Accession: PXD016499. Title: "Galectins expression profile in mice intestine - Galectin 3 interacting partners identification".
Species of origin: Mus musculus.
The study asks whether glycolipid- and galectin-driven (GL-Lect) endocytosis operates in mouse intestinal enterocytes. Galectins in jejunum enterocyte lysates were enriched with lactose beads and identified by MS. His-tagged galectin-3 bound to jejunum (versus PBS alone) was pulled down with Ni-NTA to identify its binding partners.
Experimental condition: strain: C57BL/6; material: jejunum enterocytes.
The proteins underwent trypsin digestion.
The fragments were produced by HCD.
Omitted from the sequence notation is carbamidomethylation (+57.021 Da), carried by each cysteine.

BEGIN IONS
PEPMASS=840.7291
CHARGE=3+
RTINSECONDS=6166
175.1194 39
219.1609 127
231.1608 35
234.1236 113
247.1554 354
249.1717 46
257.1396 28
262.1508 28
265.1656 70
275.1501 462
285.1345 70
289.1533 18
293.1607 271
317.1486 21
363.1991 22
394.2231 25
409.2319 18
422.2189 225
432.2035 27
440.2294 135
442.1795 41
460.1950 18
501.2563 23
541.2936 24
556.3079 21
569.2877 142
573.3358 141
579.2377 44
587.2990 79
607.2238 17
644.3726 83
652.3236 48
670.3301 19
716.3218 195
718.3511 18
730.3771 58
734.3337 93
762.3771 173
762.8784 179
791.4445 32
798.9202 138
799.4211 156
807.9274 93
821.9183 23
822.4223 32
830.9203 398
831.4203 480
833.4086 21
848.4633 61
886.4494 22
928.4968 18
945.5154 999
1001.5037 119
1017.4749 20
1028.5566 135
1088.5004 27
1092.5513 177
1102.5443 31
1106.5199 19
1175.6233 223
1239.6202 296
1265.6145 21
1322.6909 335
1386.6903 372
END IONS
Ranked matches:
#1 FSEDCLYLNIYTPADLTQNSR 90%
Formula: C110H166N28O38S; Explained intensity: 5%; Species: Mus musculus; Order not shown by the fragments: F1-I10, P13-A14, D15-N19
Explained peaks:
mz,ion
175.1194,y1
262.1508,y2
833.4086,y7
1001.5037,y9
501.2563,y9++
1102.5443,y10
1265.6145,y11
587.2990,y5-H2O
886.4494,y8-H2O